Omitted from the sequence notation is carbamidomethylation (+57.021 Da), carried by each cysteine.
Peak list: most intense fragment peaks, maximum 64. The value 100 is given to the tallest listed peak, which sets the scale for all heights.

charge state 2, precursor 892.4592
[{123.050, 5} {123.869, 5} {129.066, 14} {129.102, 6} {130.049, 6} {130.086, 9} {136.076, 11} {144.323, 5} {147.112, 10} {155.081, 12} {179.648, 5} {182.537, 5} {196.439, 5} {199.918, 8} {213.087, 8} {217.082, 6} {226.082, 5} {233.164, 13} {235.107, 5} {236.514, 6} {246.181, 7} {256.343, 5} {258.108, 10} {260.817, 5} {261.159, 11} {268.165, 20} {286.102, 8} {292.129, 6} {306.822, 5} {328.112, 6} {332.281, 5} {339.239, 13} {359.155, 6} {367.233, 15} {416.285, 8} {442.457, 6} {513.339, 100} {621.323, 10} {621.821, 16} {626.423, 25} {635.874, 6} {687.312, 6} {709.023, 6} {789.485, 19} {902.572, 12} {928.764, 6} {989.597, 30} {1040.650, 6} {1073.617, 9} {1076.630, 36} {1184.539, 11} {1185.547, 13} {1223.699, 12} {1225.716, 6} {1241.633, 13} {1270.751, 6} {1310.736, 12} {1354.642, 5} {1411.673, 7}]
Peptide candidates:
* GAETDSFSSLYLPGLVK (99%)
Mods: none
Elemental formula: C81H126N18O27
Calculated monoisotopic mass: 1782.9040 Da
Intensity explained: 59%
Backbone bonds with an ion: 14 of 16
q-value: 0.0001
Protein match: 26S proteasome non-ATPase regulatory subunit 5 (PSMD5, A0A671W8D0)
Species: Sparus aurata
Measured neutral mass: 1782.904 Da
Stretches of unproven order: G1-A2, G14-L15
Peak annotations: b2 = 129.07 | y1-H2O = 129.10 | y1-NH3 = 130.09 | immonium Y = 136.08 | y1 = 147.11 | int PG = 155.08 | int TD = 217.08 | int SF = 235.11 | y2 = 246.18 | b3 = 258.11 | int LPG = 268.17 | b4 = 359.16 | int PGLV = 367.23 | y4 = 416.29 | y5 = 513.34 | y6 = 626.42 | y7 = 789.49 | y8 = 902.57 | y9 = 989.60 | y10 = 1076.63 | y11 = 1223.70 | y12 = 1310.74

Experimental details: The sample was obtained from Sparus aurata. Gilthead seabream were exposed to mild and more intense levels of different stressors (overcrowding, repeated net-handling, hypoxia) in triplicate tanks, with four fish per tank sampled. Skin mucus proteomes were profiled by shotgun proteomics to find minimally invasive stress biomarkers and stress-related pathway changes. Sample conditions: material: skin mucus; treatment: hypoxia. The enzyme used for digestion was trypsin. The peptides were measured on Q Exactive.